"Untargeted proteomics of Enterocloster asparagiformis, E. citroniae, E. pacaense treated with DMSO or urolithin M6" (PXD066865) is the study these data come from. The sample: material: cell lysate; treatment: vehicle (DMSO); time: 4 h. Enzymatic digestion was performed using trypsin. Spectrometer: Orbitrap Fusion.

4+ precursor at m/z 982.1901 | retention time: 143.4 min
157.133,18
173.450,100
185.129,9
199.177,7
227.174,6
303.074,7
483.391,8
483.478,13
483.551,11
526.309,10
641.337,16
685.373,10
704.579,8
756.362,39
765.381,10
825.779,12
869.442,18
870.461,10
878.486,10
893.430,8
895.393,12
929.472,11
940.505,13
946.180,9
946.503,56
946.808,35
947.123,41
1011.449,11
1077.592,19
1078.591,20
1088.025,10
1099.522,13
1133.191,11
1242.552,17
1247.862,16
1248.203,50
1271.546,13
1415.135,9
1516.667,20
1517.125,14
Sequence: LADDDDLHPYDTEDNFDQFVKDFATEIN[Deamidated]DHTIR
Estimated confidence: probable, 90%
Could also be: none in contention
PTMs: deamidation on N28
Molecular formula: C171H245N43O64
Theoretical neutral mass: 3924.7239 Da
Share of listed intensity explained: 29%
Cleavages seen: 8 of 32
Protein's organism: [Clostridium] asparagiforme
Precursor neutral mass: 3924.731 Da
Peak assignments:
- 526.309: y4
- 641.337: y5
- 756.362: y6
- 869.442: y7
- 1099.522: y9
- 1247.862: y31^3
- 1271.546: y32^3
- 185.129: b2
- 895.393: b8
- 157.133: a2
- 1248.203: y31^3+i